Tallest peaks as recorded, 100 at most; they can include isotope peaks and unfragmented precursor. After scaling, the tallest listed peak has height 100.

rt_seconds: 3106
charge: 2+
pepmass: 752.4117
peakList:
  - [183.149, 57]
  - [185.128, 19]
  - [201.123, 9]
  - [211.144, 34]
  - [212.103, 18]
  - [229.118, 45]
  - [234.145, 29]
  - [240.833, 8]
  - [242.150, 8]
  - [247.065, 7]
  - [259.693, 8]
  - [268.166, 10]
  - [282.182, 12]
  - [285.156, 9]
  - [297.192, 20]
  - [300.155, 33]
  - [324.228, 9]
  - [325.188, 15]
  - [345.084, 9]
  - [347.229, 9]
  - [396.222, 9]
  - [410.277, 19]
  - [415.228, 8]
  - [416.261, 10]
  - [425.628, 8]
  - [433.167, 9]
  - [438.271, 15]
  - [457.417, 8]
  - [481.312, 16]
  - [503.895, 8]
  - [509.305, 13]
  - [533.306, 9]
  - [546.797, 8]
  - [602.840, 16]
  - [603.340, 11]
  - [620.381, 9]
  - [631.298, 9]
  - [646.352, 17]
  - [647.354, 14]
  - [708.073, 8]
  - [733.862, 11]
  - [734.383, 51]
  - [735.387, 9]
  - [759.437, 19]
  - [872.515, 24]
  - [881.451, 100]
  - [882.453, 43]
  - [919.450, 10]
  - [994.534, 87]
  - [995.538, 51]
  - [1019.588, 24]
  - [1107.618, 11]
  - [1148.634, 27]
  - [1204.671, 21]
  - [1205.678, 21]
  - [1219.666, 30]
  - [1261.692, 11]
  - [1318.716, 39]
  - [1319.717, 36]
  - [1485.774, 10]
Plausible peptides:
1. GNIAEFLLTEGLAR, 0.99
Modifications: none
Molecular formula: C67H110N18O21
Theoretical neutral mass: 1502.8093 Da
Precursor error: -0.3 ppm
Share of listed intensity explained: 13%
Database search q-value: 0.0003
Protein match: Probable endonuclease LCL3 (CTHT_0013430, G0S1F7)
Position in protein: 261-274
Taxon: Chaetomium thermophilum
Observed mass: 1502.809 Da
Order not fixed by the main ion series: G1-I3, T9-E10, G11-R14
Ion assignments:
| m/z | ion |
|---|---|
| 1219.666 | y11+ |
| 1148.634 | y10+ |
| 872.515 | y8+ |
| 1019.588 | y9+ |
| 759.437 | y7+ |
| 646.352 | y6+ |
| 416.261 | y4+ |
| 285.156 | b3+ |
Looks chimeric with: ALGGPILFSNWLSK [z=2] - b2+ 185.128, y2+ 234.145, b3+ 242.150, y3+ 347.229, b5+ 396.222, b6+ 509.305, y4+ 533.306, y5+ 647.354, y6+ 734.383, y7+ 881.451, y8+ 994.534, y9+ 1107.618, y10+ 1204.671, y11+ 1261.692, y12+ 1318.716

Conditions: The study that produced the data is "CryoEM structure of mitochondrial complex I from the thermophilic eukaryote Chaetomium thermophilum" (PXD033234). Taxonomy: Thermochaetoides thermophila. Recorded for this sample: material: purified mitochondrial complex I. The proteins were cleaved with trypsin. MS instrument: Orbitrap Fusion Lumos | fragmentation: HCD.